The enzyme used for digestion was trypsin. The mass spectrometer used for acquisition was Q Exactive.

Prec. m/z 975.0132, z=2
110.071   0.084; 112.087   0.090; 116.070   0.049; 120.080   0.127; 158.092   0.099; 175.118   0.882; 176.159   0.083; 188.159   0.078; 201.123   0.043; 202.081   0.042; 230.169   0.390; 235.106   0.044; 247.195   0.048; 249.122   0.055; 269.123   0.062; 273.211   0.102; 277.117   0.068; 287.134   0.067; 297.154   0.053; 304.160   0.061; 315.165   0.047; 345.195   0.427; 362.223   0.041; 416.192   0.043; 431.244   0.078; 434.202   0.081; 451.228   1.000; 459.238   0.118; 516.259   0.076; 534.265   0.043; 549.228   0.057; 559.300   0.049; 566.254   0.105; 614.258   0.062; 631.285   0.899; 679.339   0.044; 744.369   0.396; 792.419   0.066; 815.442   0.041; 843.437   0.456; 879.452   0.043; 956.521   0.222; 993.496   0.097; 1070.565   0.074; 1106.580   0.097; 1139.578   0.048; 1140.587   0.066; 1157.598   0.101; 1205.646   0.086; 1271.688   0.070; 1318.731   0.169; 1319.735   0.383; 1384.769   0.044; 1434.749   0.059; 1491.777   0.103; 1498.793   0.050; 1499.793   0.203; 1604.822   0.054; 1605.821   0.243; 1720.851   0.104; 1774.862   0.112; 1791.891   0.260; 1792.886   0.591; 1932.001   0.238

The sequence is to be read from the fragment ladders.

Neutral precursor mass: 1948.012 Da, from m/z 975.0132 at charge 2+.

y-ion ladder, read starting at the C-terminus, from H2O plus a proton (19.018):
y1 175.118: +156.100 = R
y2 304.160: +129.042 = E
y3 451.228: +147.068 = F
y4 566.254: +115.026 = D
y5 679.339: +113.085 = L/I
y6 792.419: +113.080 = L/I
y7 879.452: +87.033 = S
y8 993.496: +114.044 = N
y9 1106.580: +113.084 = L/I
y10 1205.646: +99.066 = V
y11 1318.731: +113.085 = L/I
y(n) 1604.822: +286.091 = residues not identified by this step
Delta mass, final y ion to intact peptide (MH+): 344.20 = D with the terminal +229.16

b series, read from the N-terminus, starting from a proton (1.007):
b1 345.195: +344.188 = D with the terminal +229.16
b2 459.238: +114.043 = N
b3 516.259: +57.021 = G
b4 631.285: +115.026 = D
b5 744.369: +113.084 = L/I
b6 843.437: +99.068 = V
b7 956.521: +113.084 = L/I
b8 1070.565: +114.044 = N
b9 1157.598: +87.033 = S
b(n) 1498.793: +341.195 = residues not identified by this step
MH+ - H2O - last b ion: 432.22 = residues not identified by this step

The peptide in the match is (+229.16)-DNGDIVLNSLLDFER, at 1948.010 Da by calculation. Caveat: nothing in these steps tells L from I.

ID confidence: 0.99
Peak identities:
mz,ion
451.228,y3
631.285,b4
175.118,y1
843.437,b6
345.195,b1
744.369,b5
230.169,whole tag
956.521,b7
1318.731,y11
120.080,imm(F)
459.238,b2
566.254,y4
1157.598,b9
158.092,y1-NH3
993.496,y8
1106.580,y9
112.087,imm(R-NH3)
1205.646,y10
434.202,y3-NH3
431.244,a2
516.259,b3
1070.565,b8
277.117,internal FE
287.134,y2-NH3
792.419,y6
1140.587,b9-H2O M+1
614.258,b4-NH3
304.160,y2
549.228,y4-NH3
249.122,internal FE-CO
1604.822,y14
297.154,internal LNS-H2O
1498.793,b12
1139.578,b9-H2O
315.165,internal LNS
679.339,y5
879.452,y7
201.123,internal SL
202.081,internal NS
815.442,a6